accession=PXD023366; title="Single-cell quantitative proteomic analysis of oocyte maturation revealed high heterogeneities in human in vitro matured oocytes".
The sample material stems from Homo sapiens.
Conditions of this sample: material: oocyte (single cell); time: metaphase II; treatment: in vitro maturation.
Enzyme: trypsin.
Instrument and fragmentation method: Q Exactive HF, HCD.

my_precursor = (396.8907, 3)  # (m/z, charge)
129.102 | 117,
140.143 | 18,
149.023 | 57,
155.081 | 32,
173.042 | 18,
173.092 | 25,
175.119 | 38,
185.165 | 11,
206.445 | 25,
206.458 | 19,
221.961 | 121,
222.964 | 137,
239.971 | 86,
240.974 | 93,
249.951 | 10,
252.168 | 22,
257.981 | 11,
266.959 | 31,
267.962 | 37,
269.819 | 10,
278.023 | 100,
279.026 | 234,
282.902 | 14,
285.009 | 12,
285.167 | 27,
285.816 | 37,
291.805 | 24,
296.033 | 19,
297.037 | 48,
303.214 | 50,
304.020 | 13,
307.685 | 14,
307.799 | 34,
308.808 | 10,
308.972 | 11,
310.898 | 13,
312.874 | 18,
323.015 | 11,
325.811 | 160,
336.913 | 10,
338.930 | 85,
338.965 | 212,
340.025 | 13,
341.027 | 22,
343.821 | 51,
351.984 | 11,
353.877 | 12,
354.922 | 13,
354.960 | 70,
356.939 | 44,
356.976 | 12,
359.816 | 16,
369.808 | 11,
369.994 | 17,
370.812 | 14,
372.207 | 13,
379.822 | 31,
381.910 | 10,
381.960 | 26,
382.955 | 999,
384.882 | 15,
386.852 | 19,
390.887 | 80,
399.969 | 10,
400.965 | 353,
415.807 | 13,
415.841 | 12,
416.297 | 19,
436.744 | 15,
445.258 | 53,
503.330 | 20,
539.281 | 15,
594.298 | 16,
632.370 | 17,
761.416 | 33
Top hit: EAVKEESIKR [0.90]
Molecular formula: C50H89N15O18 | Calculated monoisotopic mass: 1187.6510 Da | Bonds covered: 8 of 9 | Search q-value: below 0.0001 | Protein match: Dynamin-like GTPase OPA1, mitochondrial (OPA1, O60313) | Protein positions: 702-711 | Protein's organism: Homo sapiens
Ions assigned:
ion	m/z
precursor-H2O+++	390.887
y7++	445.258
y2+	303.214
y1+	175.119
y6+	761.416
a2+	173.092
y4++	252.168
y4+	503.330
y3+	416.297
y5+	632.370
y7-NH3++	436.744
b5-H2O+	539.281
y5-H2O++	307.685
y6-H2O++	372.207
y9+++	353.877